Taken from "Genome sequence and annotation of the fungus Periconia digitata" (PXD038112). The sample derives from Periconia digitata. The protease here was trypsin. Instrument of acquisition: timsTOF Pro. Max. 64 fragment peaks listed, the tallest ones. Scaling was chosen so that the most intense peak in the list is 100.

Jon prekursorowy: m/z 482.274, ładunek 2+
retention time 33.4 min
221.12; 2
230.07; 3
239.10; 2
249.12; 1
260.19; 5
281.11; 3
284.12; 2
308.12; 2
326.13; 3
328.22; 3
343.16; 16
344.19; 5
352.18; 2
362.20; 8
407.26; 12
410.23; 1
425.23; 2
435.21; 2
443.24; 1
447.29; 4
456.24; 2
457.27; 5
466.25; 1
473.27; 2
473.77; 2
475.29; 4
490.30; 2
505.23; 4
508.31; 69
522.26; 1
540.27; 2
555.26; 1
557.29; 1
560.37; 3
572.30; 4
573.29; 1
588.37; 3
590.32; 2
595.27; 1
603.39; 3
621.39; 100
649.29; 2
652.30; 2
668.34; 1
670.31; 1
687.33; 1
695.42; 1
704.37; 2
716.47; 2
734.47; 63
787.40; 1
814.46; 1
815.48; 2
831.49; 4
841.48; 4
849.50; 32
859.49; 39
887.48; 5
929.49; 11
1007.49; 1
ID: NDLITFLK (confidence 99%)
Formula: C45H74N10O13; Bonds covered: 6 of 7; Precursor neutral mass: 962.533 Da
Marked peaks:
260.19  y2
407.26  y3
508.31  y4
621.39  y5
734.47  y6
849.50  y7
230.07  b2
343.16  b3
456.24  b4
557.29  b5
490.30  y4-H2O
603.39  y5-H2O
716.47  y6-H2O
831.49  y7-H2O
326.13  b3-NH3
540.27  b5-NH3
687.33  b6-NH3
473.27  precursor-H2O++
249.12  internal-TF
328.22  internal-LIT
344.19  internal-ITF-H2O
362.20  internal-ITF
475.29  internal-LITF